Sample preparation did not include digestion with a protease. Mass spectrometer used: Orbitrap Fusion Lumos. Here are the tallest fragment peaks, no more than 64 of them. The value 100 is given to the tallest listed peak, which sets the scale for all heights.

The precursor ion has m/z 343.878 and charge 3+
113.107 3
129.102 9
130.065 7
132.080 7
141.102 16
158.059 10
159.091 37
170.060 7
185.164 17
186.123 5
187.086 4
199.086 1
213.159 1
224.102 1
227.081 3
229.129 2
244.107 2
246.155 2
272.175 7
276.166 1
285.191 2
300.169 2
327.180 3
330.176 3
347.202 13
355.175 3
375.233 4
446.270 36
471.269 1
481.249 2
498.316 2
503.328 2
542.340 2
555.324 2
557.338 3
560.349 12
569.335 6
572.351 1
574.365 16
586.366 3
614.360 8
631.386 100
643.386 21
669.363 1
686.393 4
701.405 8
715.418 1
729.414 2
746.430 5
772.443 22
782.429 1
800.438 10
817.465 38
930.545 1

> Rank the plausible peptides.
VIWGKVTRA
Confidence: 0.99

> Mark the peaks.
159.091 = Imm-W; 185.164 = a(2); 186.123 = GK internal; 213.159 = b(2); 229.129 = y(2)-NH3; 244.107 = WG internal; 246.155 = y(2); 272.175 = IW-CO internal; 285.191 = GKV internal; 300.169 = IW internal; 330.176 = y(3)-NH3; 347.202 = y(3); 446.270 = y(4); 471.269 = WGKV internal; 557.338 = y(5)-NH3; 574.365 = y(5); 614.360 = y(6)-NH3; 631.386 = y(6); 800.438 = y(7)-NH3; 817.465 = y(7); 930.545 = y(8)